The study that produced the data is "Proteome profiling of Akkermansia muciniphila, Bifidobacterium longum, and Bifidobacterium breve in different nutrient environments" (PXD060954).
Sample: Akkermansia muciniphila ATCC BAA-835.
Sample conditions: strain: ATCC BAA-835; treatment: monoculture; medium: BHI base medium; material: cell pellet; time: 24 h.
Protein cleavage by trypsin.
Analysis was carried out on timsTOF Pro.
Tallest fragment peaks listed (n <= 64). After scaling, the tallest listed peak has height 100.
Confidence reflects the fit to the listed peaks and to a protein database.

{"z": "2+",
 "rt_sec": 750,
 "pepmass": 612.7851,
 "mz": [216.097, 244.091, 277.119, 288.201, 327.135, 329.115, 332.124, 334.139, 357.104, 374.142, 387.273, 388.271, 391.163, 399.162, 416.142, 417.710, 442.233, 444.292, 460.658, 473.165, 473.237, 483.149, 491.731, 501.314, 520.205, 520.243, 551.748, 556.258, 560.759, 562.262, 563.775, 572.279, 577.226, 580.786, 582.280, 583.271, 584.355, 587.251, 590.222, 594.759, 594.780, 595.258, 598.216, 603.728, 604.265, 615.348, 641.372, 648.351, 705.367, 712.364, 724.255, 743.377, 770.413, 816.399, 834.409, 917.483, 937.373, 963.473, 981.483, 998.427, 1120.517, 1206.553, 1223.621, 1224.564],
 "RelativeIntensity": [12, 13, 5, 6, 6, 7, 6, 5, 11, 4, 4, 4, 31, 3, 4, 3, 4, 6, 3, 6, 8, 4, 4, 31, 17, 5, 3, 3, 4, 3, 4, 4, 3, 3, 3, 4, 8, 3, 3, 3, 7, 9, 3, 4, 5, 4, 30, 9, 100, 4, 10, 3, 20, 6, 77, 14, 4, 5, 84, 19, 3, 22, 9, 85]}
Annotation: 216.097 = a2, 244.091 = b2, 277.119 = int(EF), 288.201 = y2, 334.139 = int(FEG), 374.142 = b3-NH3, 387.273 = y3, 391.163 = b3, 417.710 = y8^2, 444.292 = y4, 501.314 = y5, 520.205 = b4, 577.226 = b5, 580.786 = parent-CH4SO^2, 584.355 = y6-CH4SO, 604.265 = parent-NH3^2, 641.372 = y7-CH4SO, 648.351 = y6, 705.367 = y7, 724.255 = b6, 770.413 = y8-CH4SO, 816.399 = y8-H2O, 834.409 = y8, 917.483 = y9-CH4SO, 937.373 = b9, 963.473 = y9-H2O, 981.483 = y9, 1224.564 = parent
Sequences that fit: {"NEFEGM(+15.99)GGVIR": "confident"}
Modified residues: oxidation on M6; Calculated mass: 1223.5605 Da; Error: -3.9 ppm; Matched intensity: 75%; Cleavages seen: 8 of 10; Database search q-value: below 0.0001; Protein match: PpiC-type peptidyl-prolyl cis-trans isomerase (Amuc_0289, B2UMS5); Location: 144-154; Residues the ladder does not order: N1-E2, I10-R11